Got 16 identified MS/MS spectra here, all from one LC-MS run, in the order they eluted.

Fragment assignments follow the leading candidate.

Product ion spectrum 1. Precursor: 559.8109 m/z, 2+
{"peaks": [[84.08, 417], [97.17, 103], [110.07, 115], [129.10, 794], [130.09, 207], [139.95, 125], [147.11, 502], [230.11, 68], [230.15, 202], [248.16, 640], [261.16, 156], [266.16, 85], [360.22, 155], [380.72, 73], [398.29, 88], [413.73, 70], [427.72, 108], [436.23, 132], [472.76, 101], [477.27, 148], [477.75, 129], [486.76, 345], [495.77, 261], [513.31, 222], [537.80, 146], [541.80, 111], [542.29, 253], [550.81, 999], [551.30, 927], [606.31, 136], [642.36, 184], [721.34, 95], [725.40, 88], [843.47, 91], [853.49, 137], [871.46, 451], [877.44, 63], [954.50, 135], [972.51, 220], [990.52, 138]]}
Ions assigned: 147.11 [y1 +K], 248.16 [y2 +T], 477.27 [y4 +TQ], 606.31 [y5 +E], 721.34 [y6 +D], 877.44 [y7 +R], 990.52 [y8 +I], 495.77 [y8++], 398.29 [b3 +KIR], 513.31 [b4 +D], 642.36 [b5 +E], 871.46 [b7 +TQ], 436.23 [b7++], 972.51 [b8 +T], 486.76 [b8++], 129.10 [y1-H2O], 130.09 [y1-NH3], 230.15 [y2-H2O], 725.40 [b6-H2O], 427.72 [b7-NH3++], 954.50 [b8-H2O], 477.75 [b8-H2O++], 843.47 [a7], 550.81 [precursor-H2O++], 551.30 [precursor-NH3++], 230.11 [internal TQ], 84.08 [imm K-NH3]
Suggested sequence: KIRDETQTK
Match confidence: 99%

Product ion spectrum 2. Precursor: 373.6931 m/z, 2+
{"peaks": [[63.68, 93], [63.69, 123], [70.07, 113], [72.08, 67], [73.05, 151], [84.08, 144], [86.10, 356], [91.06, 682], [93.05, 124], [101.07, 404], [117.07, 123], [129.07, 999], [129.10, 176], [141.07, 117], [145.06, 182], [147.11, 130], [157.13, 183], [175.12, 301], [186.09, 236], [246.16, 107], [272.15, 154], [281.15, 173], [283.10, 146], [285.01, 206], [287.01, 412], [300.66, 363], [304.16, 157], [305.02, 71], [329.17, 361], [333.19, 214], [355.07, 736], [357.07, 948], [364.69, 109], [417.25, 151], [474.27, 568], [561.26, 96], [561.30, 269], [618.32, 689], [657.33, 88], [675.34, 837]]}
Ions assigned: 175.12 [y1 +R], 304.16 [y2 +E], 417.25 [y3 +L], 474.27 [y4 +G], 561.30 [y5 +S], 281.15 [y5++], 618.32 [y6 +G], 675.34 [y7 +G], 129.07 [b2 +AG], 186.09 [b3 +G], 272.15 [y5-H2O++], 300.66 [y6-H2O++], 657.33 [y7-H2O], 329.17 [y7-H2O++], 101.07 [a2], 364.69 [precursor-H2O++], 117.07 [internal GS-CO], 145.06 [internal GS], 86.10 [imm L/I]
Suggested sequence: AGGSGLER
Match confidence: 99%

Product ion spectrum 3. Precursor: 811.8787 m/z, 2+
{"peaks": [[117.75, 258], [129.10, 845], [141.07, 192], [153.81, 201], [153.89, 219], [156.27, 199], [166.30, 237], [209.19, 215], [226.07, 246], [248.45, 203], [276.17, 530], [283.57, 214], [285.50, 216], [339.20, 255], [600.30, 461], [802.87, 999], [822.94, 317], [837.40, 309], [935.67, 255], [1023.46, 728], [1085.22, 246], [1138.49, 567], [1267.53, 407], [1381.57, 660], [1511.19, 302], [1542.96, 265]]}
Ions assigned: 276.17 [y2 +TR], 837.40 [y7], 1023.46 [y9 +GE], 1138.49 [y10 +D], 1267.53 [y11 +E], 1381.57 [y12 +N], 600.30 [b5], 339.20 [b3-NH3], 802.87 [precursor-H2O++]
Suggested sequence: KLNEDGETTTEETR
Match confidence: 90%

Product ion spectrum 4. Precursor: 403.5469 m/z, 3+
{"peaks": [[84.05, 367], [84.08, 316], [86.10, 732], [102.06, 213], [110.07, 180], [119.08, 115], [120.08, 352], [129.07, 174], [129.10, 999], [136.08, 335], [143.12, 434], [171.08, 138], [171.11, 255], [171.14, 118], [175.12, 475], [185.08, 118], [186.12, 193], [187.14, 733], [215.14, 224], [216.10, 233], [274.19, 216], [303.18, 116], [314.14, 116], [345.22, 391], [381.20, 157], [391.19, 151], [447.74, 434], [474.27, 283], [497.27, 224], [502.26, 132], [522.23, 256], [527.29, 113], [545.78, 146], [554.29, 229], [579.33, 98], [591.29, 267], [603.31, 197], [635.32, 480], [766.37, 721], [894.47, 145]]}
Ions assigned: 175.12 [y1 +R], 274.19 [y2 +V], 345.22 [y3 +A], 474.27 [y4 +E], 603.31 [y5 +E], 766.37 [y6 +Y], 894.47 [y7 +K], 447.74 [y7++], 497.27 [y8++ +V], 554.29 [y9++ +N], 216.10 [b2 +TN], 545.78 [y9-NH3++], 84.05 [imm E-H2O], 84.08 [imm K-NH3], 102.06 [imm E], 136.08 [imm Y]
Suggested sequence: TNVKYEEAVR
Match confidence: 99%

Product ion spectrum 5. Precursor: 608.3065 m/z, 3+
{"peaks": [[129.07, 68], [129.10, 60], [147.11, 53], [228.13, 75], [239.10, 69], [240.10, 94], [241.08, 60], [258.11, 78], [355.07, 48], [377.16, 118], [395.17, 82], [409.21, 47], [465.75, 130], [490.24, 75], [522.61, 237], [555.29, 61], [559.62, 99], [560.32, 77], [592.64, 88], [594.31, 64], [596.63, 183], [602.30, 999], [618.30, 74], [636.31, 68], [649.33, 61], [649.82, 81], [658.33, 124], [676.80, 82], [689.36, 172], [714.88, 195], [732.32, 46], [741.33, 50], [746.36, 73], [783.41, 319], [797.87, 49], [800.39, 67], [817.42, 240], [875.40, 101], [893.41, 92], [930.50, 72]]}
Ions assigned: 147.11 [y1 +K], 560.32 [y4 +QRE], 689.36 [y5 +E], 817.42 [y6 +Q], 409.21 [y6++], 930.50 [y7 +L], 465.75 [y7++], 594.31 [y9++ +QE], 658.33 [y10++ +Q], 714.88 [y11++ +L], 783.41 [y12++ +H], 522.61 [y12+++], 258.11 [b2 +EQ], 395.17 [b3 +H], 636.31 [b5 +LQ], 893.41 [b7 +QE], 129.10 [y1-H2O], 800.39 [y6-NH3], 649.33 [y10-H2O++], 649.82 [y10-NH3++], 240.10 [b2-H2O], 241.08 [b2-NH3], 377.16 [b3-H2O], 490.24 [b4-H2O], 618.30 [b5-H2O], 746.36 [b6-H2O], 875.40 [b7-H2O], 602.30 [precursor-H2O+++]
Suggested sequence: EQHLQQELQEQREK
Match confidence: 99%

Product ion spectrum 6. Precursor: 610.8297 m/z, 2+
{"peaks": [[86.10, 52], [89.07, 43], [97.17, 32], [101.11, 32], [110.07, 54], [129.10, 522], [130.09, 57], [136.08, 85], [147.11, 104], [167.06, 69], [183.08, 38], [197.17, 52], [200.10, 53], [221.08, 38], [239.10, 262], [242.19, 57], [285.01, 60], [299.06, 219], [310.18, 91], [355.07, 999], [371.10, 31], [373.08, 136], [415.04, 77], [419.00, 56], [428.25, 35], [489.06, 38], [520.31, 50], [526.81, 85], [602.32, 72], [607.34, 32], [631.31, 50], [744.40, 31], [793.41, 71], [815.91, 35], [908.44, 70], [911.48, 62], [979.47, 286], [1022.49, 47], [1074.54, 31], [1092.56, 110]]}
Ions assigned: 147.11 [y1 +K], 310.18 [y2 +Y], 520.31 [y4 +PI], 607.34 [y5 +S], 793.41 [y7 +GE], 908.44 [y8 +D], 979.47 [y9 +A], 1092.56 [y10 +I], 242.19 [b2 +KI], 428.25 [b4 +AD], 911.48 [b9], 1074.54 [b10 +Y], 129.10 [y1-H2O], 130.09 [y1-NH3], 101.11 [a1], 602.32 [precursor-NH3++], 86.10 [imm L/I], 136.08 [imm Y]
Suggested sequence: KIADGESPIYK
Match confidence: 99%

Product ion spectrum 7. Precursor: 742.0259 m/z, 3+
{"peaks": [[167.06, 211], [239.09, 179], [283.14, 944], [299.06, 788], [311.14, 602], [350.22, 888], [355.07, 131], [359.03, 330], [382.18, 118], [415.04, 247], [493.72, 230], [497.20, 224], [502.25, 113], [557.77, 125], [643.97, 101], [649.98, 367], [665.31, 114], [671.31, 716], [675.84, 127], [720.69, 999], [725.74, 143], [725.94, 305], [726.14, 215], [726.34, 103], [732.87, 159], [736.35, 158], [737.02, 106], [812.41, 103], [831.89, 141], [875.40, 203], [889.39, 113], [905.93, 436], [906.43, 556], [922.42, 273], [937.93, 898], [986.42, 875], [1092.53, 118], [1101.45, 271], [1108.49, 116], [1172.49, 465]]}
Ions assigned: 875.40 [y7], 502.25 [y8++ +K], 831.89 [y14++], 937.93 [y16++ +PD], 671.31 [y17+++ +H], 350.22 [b3 +VLH], 1092.53 [b10], 557.77 [y9-H2O++], 905.93 [y16-CH4SO++], 720.69 [precursor-CH4SO+++], 736.35 [precursor-NH3+++], 906.43 [y16-CH4SO++ M+1]
Suggested sequence: VLHPDKETGDEKSFM[+15.9949]M[+15.9949]LSK
Match confidence: 90%
Probable second peptide in the scan: FYADPSNSGSYM[+15.9949]K (2+, m/z 741.81): 311.14 [b2], 382.18 [b3], 497.20 [b4], 986.42 [y9], 1101.45 [y10], 1172.49 [y11]

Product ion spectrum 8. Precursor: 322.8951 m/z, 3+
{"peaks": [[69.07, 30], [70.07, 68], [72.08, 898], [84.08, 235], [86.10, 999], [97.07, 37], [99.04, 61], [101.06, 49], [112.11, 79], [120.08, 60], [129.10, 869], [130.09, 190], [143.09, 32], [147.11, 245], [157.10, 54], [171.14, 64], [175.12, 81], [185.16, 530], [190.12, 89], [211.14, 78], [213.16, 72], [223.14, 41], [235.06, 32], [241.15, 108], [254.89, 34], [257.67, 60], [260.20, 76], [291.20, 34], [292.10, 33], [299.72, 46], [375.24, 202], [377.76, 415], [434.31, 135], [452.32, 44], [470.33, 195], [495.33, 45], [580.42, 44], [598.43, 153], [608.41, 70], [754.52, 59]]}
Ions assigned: 147.11 [y1 +K], 260.20 [y2 +I], 470.33 [y4 +PL], 598.43 [y5 +K], 299.72 [y5++], 754.52 [y7 +GV], 377.76 [y7++], 434.31 [y8++ +I], 213.16 [b2 +VI], 129.10 [y1-H2O], 130.09 [y1-NH3], 452.32 [y4-H2O], 291.20 [y5-NH3++], 185.16 [a2], 157.10 [internal GV], 211.14 [internal PL], 70.07 [imm P], 72.08 [imm V], 84.08 [imm K-NH3], 86.10 [imm L/I]
Suggested sequence: VIGVKPLIK
Match confidence: 99%

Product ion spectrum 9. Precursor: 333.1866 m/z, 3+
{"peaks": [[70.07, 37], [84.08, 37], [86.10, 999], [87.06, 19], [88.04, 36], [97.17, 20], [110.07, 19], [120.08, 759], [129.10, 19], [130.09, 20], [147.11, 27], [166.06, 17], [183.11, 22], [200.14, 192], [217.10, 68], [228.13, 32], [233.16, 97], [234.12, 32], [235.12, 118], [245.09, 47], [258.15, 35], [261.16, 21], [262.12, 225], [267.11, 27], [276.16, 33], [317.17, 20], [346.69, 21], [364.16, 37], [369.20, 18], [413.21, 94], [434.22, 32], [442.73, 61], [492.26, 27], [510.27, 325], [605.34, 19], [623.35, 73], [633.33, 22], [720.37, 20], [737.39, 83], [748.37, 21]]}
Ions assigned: 147.11 [y1 +K], 276.16 [y2 +E], 413.21 [y3 +H], 510.27 [y4 +P], 623.35 [y5 +L], 737.39 [y6 +N], 369.20 [y6++], 442.73 [y7++ +F], 261.16 [b2 +LF], 129.10 [y1-H2O], 130.09 [y1-NH3], 258.15 [y2-H2O], 492.26 [y4-H2O], 605.34 [y5-H2O], 720.37 [y6-NH3], 434.22 [y7-NH3++], 233.16 [a2], 200.14 [internal NL-CO], 228.13 [internal NL], 234.12 [internal FN-CO], 235.12 [internal PH], 262.12 [internal FN], 267.11 [internal HE], 364.16 [internal PHE], 70.07 [imm P], 84.08 [imm K-NH3], 86.10 [imm L/I], 87.06 [imm N], 110.07 [imm H], 120.08 [imm F]
Suggested sequence: LFNLPHEK
Match confidence: 99%

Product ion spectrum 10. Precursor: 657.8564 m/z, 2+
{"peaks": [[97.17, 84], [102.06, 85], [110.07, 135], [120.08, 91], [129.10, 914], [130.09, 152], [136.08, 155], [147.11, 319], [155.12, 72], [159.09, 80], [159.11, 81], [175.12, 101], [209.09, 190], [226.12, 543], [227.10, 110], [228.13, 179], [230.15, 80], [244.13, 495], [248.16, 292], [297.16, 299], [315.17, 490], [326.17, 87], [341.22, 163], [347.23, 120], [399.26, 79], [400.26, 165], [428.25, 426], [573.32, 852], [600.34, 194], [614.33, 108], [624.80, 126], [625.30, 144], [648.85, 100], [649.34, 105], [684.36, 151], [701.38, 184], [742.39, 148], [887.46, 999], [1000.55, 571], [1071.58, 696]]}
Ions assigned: 147.11 [y1 +K], 248.16 [y2 +T], 347.23 [y3 +V], 573.32 [y5 +PE], 701.38 [y6 +Q], 887.46 [y7 +W], 1000.55 [y8 +I], 1071.58 [y9 +A], 600.34 [y10++ +K], 244.13 [b2 +DK], 315.17 [b3 +A], 428.25 [b4 +I], 614.33 [b5 +W], 742.39 [b6 +Q], 129.10 [y1-H2O], 130.09 [y1-NH3], 230.15 [y2-H2O], 684.36 [y6-NH3], 226.12 [b2-H2O], 227.10 [b2-NH3], 297.16 [b3-H2O], 400.26 [a4], 648.85 [precursor-H2O++], 649.34 [precursor-NH3++], 326.17 [internal PEV], 102.06 [imm E], 159.09 [imm W]
Suggested sequence: DKAIWQPEVTK
Match confidence: 99%

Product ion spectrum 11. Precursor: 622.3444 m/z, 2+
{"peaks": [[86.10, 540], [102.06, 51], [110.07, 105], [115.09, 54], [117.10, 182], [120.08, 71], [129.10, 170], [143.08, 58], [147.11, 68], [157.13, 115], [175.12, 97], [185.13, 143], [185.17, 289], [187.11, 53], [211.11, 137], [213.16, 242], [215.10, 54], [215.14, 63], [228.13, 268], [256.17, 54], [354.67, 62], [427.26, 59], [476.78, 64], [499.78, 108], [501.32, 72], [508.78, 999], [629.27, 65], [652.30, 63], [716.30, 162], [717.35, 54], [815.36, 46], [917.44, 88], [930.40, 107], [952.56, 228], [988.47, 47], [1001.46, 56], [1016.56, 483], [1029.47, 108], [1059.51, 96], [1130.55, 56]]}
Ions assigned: 175.12 [y1 +R], 501.32 [y5], 1016.56 [y10], 508.78 [y10++], 228.13 [b2 +VQ], 952.56 [y10-CH4SO], 476.78 [y10-CH4SO++], 499.78 [y10-H2O++], 211.11 [b2-NH3], 185.17 [internal IV-CO], 213.16 [internal IV], 86.10 [imm L/I]
Suggested sequence: VQPGTM[+15.9949]LGIVGR
Match confidence: 90%

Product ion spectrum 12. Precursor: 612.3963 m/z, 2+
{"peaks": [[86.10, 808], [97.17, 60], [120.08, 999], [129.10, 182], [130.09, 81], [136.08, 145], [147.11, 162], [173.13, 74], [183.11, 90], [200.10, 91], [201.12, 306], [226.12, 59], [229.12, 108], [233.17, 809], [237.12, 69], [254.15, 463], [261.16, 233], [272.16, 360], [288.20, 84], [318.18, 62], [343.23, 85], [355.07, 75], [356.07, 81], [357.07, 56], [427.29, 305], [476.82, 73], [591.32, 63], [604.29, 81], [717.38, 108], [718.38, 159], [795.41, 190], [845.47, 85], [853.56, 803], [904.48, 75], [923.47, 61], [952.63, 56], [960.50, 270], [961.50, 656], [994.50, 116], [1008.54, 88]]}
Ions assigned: 147.11 [y1 +K], 853.56 [y8], 427.29 [y8++], 952.63 [y9 +V], 476.82 [y9++], 272.16 [b3 +ASI], 129.10 [y1-H2O], 130.09 [y1-NH3], 254.15 [b3-H2O], 86.10 [imm L/I]
Suggested sequence: ASIVPLVAGLRK
Match confidence: 90%
Probable second peptide in the scan: FLGSVIDNVEK (2+, m/z 610.83): 261.16 [b2], 318.18 [b3], 604.29 [y5], 717.38 [y6], 960.50 [y9]

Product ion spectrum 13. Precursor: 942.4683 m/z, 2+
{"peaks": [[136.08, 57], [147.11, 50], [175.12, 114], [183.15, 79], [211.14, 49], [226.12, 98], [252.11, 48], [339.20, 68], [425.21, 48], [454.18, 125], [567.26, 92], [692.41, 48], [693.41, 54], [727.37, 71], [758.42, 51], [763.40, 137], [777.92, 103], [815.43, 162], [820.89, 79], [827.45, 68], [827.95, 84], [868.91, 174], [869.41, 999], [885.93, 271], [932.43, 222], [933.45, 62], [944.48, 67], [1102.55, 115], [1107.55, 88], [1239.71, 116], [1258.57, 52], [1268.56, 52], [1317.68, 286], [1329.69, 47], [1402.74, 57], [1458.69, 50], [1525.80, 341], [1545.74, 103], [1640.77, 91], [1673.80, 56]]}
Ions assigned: 175.12 [y1 +R], 758.42 [y8], 815.43 [y9 +G], 944.48 [y10 +E], 1107.55 [y11 +Y], 1317.68 [y13 +PI], 1545.74 [y14 +C[+125.0477]], 1673.80 [y15 +Q], 885.93 [y16++ +P], 211.14 [b2 +IP], 339.20 [b3 +Q], 567.26 [b4 +C[+125.0477]], 183.15 [a2], 454.18 [internal PQC[+125.0477]], 136.08 [imm Y]
Suggested sequence: IPQC[+125.0477]PIYEGPGGTGLTR
Match confidence: 99%

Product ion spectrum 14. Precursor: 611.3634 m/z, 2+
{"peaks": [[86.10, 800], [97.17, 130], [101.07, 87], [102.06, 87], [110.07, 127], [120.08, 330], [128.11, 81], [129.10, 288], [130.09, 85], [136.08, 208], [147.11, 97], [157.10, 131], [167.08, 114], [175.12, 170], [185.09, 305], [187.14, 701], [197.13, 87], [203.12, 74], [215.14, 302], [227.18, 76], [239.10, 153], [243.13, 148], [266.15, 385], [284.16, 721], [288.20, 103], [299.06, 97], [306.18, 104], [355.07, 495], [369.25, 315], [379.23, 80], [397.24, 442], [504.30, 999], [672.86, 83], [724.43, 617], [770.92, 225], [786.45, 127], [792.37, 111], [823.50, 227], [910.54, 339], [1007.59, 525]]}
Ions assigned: 175.12 [y1 +R], 288.20 [y2 +L], 306.18 [y5++ +PPE], 724.43 [y6 +L], 823.50 [y7 +V], 910.54 [y8 +S], 1007.59 [y9 +P], 504.30 [y9++], 215.14 [b2 +TI], 197.13 [b2-H2O], 187.14 [a2], 157.10 [internal PS-CO], 167.08 [internal PS-H2O], 185.09 [internal PS], 243.13 [internal EL], 266.15 [internal PSV-H2O], 284.16 [internal PSV], 397.24 [internal IPSV], 86.10 [imm L/I], 102.06 [imm E]
Suggested sequence: TIPSVLPPELR
Match confidence: 99%

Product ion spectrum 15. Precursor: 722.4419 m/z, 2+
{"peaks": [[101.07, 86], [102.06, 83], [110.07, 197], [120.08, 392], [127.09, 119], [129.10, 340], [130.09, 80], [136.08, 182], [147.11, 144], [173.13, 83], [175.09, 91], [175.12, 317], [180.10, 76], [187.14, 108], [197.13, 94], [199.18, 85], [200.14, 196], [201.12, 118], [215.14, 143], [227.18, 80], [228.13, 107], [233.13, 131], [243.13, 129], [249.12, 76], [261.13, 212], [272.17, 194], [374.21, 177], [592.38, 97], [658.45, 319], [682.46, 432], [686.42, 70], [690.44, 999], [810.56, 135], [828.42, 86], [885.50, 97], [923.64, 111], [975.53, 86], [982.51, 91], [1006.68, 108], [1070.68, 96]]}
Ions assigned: 175.12 [y1 +R], 682.46 [y6], 810.56 [y7 +K], 923.64 [y8 +L], 1070.68 [y9 +M[+15.9949]], 592.38 [y10++ +L], 261.13 [b2 +M[+15.9949]L], 374.21 [b3 +L], 1006.68 [y9-CH4SO], 197.13 [b2-CH4SO], 233.13 [a2], 690.44 [precursor-CH4SO++]
Suggested sequence: M[+15.9949]LLM[+15.9949]LKPALLLR
Match confidence: 99%

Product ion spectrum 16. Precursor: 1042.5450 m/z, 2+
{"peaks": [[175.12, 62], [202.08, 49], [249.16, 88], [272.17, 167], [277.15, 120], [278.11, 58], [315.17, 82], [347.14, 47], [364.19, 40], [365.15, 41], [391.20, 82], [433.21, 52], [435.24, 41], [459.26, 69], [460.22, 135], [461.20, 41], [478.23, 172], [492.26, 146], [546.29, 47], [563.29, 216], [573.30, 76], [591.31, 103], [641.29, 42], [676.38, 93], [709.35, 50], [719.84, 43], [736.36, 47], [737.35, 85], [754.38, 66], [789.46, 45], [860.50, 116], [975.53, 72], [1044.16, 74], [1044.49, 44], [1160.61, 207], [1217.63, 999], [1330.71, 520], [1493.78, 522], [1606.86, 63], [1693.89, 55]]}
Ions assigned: 175.12 [y1 +R], 272.17 [y2 +P], 435.24 [y3 +Y], 492.26 [y4 +G], 563.29 [y5 +A], 676.38 [y6 +I], 789.46 [y7 +L], 860.50 [y8 +A], 975.53 [y9 +D], 1160.61 [y11 +GQ], 1217.63 [y12 +G], 1330.71 [y13 +I], 1493.78 [y14 +Y], 1606.86 [y15 +L], 1693.89 [y16 +S], 277.15 [b2 +IY], 391.20 [b3 +N], 478.23 [b4 +S], 591.31 [b5 +L], 754.38 [b6 +Y], 460.22 [b4-H2O], 461.20 [b4-NH3], 573.30 [b5-H2O], 736.36 [b6-H2O], 737.35 [b6-NH3], 249.16 [a2], 202.08 [internal NS], 278.11 [internal YN], 315.17 [internal NSL], 347.14 [internal YNS-H2O], 364.19 [internal SLY], 365.15 [internal YNS]
Suggested sequence: IYNSLYIGGQDALIAGYPR
Match confidence: 99%

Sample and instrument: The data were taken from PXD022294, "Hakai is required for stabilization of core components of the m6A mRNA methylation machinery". Taxonomy: Drosophila melanogaster. Sample details: strain: S2R+; material: cells; genotype: control knockdown (lacZ dsRNA). Digestion enzyme: trypsin. These are HCD spectra acquired on Q Exactive Plus.